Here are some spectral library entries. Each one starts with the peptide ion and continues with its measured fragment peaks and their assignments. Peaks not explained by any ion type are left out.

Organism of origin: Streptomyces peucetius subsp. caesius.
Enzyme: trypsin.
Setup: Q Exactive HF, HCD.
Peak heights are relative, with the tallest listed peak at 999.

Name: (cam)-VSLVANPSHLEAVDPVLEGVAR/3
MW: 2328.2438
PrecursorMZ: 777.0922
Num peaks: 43
169.134 85 int(PV-CO)
171.113 115 int(VA)
175.119 216 y1
185.093 44 int(PS)
185.165 78 int(LV-CO)
186.088 54 int(AN)
197.129 83 int(PV)
201.124 64 int(SL)
212.103 56 int(NP)
213.086 46 int(DP)
213.160 119 int(LV)
216.134 129 a2
226.119 656 b2-H2O
244.130 271 b2
246.156 46 y2
251.151 55 int(HL)
312.155 83 int(VDP)
339.203 528 b3-H2O
357.214 94 b3
402.247 231 y4
435.236 45 int(PSHL)
456.282 94 b4
531.286 123 y5
564.279 64 int(PSHLE)
644.372 188 y6
745.379 82 b14^2+
752.911 50 y14^2+
836.446 43 y16-NH3^2+
840.495 999 y8
844.945 86 y16^2+
901.969 46 y17^2+
937.495 55 y18^2+
945.466 131 b9-NH3
955.526 279 y9
987.033 88 y19^2+
1043.556 70 y20^2+
1054.583 93 y10
1087.098 45 y21^2+
1125.638 193 y11
1254.667 250 y12
1367.765 179 y13
1504.789 97 y14
1688.887 51 y16
Certainty: fairly confident, 90%

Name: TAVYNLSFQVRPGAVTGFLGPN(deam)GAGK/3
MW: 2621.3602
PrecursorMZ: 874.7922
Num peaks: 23
204.135 188 y2
226.119 229 int(PGA)
228.135 175 int(GAV)
244.166 445 a3
254.150 146 b3-H2O
270.106 149 int(GPN(deam))
272.160 684 b3
325.188 135 int(PGAV)
332.194 999 y4
377.181 133 int(VYN)
391.197 129 int(YNL)
447.219 153 y5
532.243 187 b5-NH3
544.274 376 y6
601.296 557 y7
714.371 203 y8
750.401 116 y16^2+
937.494 282 y19^2+
981.019 473 y20^2+
1037.544 303 y21^2+
1094.578 252 y22^2+
1176.106 264 y23^2+
1343.689 212 y15
Certainty: confident, 98%